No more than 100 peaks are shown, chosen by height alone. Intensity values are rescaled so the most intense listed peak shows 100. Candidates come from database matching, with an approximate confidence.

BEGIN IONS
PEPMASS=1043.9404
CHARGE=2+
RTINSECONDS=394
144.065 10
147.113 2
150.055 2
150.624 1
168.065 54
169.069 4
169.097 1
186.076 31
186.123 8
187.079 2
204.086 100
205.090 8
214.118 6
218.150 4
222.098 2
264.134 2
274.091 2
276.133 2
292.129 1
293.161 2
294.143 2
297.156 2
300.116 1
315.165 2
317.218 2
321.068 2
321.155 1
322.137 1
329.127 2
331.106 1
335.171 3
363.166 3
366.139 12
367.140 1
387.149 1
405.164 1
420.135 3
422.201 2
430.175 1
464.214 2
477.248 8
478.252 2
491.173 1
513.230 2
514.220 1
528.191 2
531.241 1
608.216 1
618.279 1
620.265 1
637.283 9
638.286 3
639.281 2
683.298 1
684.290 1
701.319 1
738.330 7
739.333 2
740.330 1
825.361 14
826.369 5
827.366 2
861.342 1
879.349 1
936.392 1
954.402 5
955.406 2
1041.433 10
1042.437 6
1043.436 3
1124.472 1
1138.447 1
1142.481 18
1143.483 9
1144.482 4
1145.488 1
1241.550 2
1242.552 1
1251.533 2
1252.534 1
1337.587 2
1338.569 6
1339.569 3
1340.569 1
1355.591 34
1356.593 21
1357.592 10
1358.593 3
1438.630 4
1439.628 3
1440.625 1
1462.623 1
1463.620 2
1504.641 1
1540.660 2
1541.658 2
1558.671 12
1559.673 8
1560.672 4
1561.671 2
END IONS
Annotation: 204.086: ox HexNAc, 168.065: ox HexNAc-2H2O, 1355.591: Y0, 186.076: ox HexNAc-H2O, 1356.593: Y0 isotope, 1142.481: y10, 825.361: y7, 1558.671: Y1, 366.139: ox HexHexNAc, 1041.433: y9, 1357.592: Y0 2nd isotope, 144.065: ox HexNAc fragment, 637.283: y5, 1143.483: y10 isotope, 1559.673: Y1 isotope, 205.090: ox HexNAc isotope, 186.123: a2, 477.248: y4, 738.330: y6, 1042.437: y9 isotope, 214.118: b2, 954.402: y8, 826.369: y7 isotope, 1560.672: Y1 2nd isotope, 169.069: ox HexNAc-2H2O isotope, 218.150: y2, 1144.482: y10 2nd isotope, 1358.593: Y0 3rd isotope, 638.286: y5 isotope, 420.135: internal C[Carbamidomethyl]C[Carbamidomethyl]V, 1043.436: parent 2+, 739.333: y6 isotope, 187.079: ox HexNAc-H2O isotope, 955.406: y8 isotope, 317.218: y3, 315.165: b3, 827.366: y7 2nd isotope, 1241.550: y11, 513.230: b5-H2O, 147.113: y1, 528.191: ox Hex2HexNAc, 478.252: y4 isotope, 321.068: internal C[Carbamidomethyl]C[Carbamidomethyl], 1561.671: Y1 3rd isotope, 297.156: b3-H2O, 1124.472: y10-H2O, 367.140: ox HexHexNAc isotope, 491.173: internal C[Carbamidomethyl]C[Carbamidomethyl]VA, 531.241: b5, 1138.447: b10, 936.392: y8-H2O, 1145.488: y10 3rd isotope, 514.220: b5-NH3, 618.279: b6, 861.342: b8-H2O, 405.164: internal TSES, 1242.552: y11 isotope, 740.330: y6 2nd isotope, 879.349: b8
Candidate: N[Glycan:HexNAc2Hex2]VTSESTC[Carbamidomethyl]C[Carbamidomethyl]VAK isolated at M+1
Reliability: 0.90
Close rivals: -
Mods: an N-glycan of composition HexNAc2Hex2 on N1, carbamidomethylation on C8 and carbamidomethylation on C9
Chemical formula: C80H136N18O42S2
Share of listed intensity explained: 86%
Protein: Glycoprotein hormones alpha chain (CGA, P01215)
Precursor neutral mass: 2085.866 Da (M+1 peak)

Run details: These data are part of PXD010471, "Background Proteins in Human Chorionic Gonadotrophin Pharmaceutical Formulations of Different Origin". Taxonomy: Homo sapiens. Protease used: trypsin. Mass spectrometer: Q Exactive. Fragmentation method: HCD.